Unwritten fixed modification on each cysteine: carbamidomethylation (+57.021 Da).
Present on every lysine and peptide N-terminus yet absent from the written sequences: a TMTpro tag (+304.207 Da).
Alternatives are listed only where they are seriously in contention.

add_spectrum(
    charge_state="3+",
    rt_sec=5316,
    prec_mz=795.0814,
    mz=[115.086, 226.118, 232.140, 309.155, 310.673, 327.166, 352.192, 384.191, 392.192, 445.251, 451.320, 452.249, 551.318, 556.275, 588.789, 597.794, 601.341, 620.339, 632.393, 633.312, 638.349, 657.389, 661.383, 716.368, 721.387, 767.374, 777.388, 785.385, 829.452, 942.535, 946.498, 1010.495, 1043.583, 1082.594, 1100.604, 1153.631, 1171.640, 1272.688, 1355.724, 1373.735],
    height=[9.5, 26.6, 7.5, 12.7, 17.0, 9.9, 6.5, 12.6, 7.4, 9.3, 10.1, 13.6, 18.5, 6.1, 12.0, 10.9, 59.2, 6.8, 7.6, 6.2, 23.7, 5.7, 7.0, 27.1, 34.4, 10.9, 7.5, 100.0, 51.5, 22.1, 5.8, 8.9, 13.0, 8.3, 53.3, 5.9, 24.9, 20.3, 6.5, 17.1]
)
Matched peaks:
y2 +GR	232.140
y4 +NV	445.251
y6 +GV	601.341
y7 +D	716.368
y8 +L	829.452
y9 +I	942.535
y10 +T	1043.583
y11 +G	1100.604
y12 +A	1171.640
y13 +T	1272.688
y14 +T	1373.735
b1 +M(ox)	452.249
b2 +V	551.318
b3 +S	638.349
b4 +M(ox)	785.385
b6 +PQ	1010.495
y11-H2O	1082.594
y12-H2O	1153.631
y14-H2O	1355.724
b3-H2O	620.339
b4-CH4SO	721.387
b4-H2O	767.374
b6-CH4SO	946.498
internal-PQ	226.118
internal-PQT-H2O	309.155
internal-PQT	327.166
internal-PQTTAG	556.275
What it could be: {"M(ox)VSM(ox)PQTTAGTILDGVNVGR": 0.99}
Elemental formula: C93[13C]7H172N26[15N]2O34S2
Calculated mass: 2382.2208 Da
Share of listed intensity explained: 83%
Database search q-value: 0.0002
Source protein: Supervillin (SVIL, O95425)
Measured neutral mass: 2382.222 Da

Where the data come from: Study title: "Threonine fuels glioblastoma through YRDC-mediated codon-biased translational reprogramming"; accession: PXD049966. The material is from Homo sapiens. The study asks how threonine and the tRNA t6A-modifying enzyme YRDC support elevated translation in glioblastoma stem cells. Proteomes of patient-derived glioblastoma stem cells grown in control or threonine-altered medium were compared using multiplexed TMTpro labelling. Experimental condition: strain: GSC456; material: glioblastoma stem cells; health: glioblastoma; fraction: 04. Cleavage enzyme: trypsin. Mass spectrometer Orbitrap Fusion Lumos, fragmentation HCD.